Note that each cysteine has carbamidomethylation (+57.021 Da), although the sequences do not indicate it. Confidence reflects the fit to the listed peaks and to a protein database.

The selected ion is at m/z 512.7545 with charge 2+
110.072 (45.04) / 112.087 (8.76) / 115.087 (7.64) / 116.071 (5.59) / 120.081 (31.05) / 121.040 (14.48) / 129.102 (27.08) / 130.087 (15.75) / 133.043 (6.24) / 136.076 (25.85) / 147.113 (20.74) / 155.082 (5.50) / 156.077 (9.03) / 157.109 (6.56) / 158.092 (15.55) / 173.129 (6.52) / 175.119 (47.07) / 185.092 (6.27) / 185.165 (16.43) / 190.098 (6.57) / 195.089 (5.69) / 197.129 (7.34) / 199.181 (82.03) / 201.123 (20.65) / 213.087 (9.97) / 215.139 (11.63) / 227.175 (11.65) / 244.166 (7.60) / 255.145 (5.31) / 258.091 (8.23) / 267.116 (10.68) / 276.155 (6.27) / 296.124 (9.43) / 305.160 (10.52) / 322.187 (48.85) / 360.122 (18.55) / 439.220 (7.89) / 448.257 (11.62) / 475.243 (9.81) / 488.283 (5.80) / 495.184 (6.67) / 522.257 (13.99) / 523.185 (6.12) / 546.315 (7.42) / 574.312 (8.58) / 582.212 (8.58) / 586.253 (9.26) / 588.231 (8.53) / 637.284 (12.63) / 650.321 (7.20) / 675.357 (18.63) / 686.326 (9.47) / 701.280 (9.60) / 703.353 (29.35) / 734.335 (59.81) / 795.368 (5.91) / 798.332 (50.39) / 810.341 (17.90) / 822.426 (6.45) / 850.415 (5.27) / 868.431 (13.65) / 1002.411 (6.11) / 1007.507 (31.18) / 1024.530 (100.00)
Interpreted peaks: y1 at 147.113, y2 at 276.155, y3 at 439.220, y4 at 586.253, y5 at 701.280, y6 at 798.332, b2 at 227.175, y1-H2O at 129.102, y1-NH3 at 130.087, y4-CH4SO at 522.257, y5-CH4SO at 637.284, y6-CH4SO at 734.335, a2 at 199.181, int. PDM(ox) at 360.122, int. PDM(ox)Y at 523.185, Y immonium at 136.076
Shortlist:
#1 IIPDM(ox)YEK | confident, 99%
Molecular formula: C46H73N9O15S
Theoretical neutral mass: 1023.4947 Da
Precursor mass error: -0.2 ppm
Matched intensity: 35%
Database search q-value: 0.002
Precursor neutral mass: 1023.494 Da
Order not fixed by the main ion series: none

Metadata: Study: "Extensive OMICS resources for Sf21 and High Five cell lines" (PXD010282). Organisms in this study: Spodoptera frugiperda and Trichoplusia ni. Conditions of this sample: strain: Sf21; material: cells; extract: tryptic peptides, high pH reversed-phase prefractionated; method: MaxQuant Andromeda peak list, HCD FTMS. Protein cleavage by trypsin. Fragment m/z values are singly charged equivalents where a charge could be assigned, and as recorded otherwise.